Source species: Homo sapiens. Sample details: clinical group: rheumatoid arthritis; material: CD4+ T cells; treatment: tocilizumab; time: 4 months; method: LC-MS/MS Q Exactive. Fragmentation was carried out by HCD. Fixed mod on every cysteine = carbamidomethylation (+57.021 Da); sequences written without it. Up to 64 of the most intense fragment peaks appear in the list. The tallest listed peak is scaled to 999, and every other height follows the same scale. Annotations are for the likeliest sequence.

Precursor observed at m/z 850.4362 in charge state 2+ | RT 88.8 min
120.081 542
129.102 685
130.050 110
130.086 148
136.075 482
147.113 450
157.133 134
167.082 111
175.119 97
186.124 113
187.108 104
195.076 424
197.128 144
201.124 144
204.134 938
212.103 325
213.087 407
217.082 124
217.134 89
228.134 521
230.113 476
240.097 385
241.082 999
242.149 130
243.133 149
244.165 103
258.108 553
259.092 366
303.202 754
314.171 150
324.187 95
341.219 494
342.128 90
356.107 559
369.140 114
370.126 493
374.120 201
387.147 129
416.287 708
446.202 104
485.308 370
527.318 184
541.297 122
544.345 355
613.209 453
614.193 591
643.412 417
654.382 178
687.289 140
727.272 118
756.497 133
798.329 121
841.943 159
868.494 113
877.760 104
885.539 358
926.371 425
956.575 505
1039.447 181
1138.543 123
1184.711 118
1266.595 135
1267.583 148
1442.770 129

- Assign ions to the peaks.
  241.082  b2-NH3
204.134  y2
303.202  y3
416.287  y4
129.102  y1-H2O
614.193  b5-NH3
356.107  int EED-H2O
258.108  b2
228.134  int VQ
956.575  y9
341.219  int IVQ
370.126  b3-NH3
230.113  a2
613.209  b5-H2O
147.113  y1
926.371  b8-H2O
643.412  y6
240.097  b2-H2O
259.092  int EE
885.539  y8
544.345  y5
374.120  int EED
527.318  y5-NH3
1039.447  b9-H2O
314.171  int LAE
243.133  int EI
130.086  y1-NH3
756.497  y7
242.149  int QL
1442.770  y13
387.147  b3
727.272  b6-NH3
369.140  b3-H2O
186.124  y2-H2O
187.108  y2-NH3

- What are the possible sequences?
  QEEEDLAEIVQLVGK
Confidence in the match: confident

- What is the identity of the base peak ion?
  The ion at m/z 241.082 is b2-NH3, corresponding to the first 2 residues (QE), charge 1+ after loss of ammonia.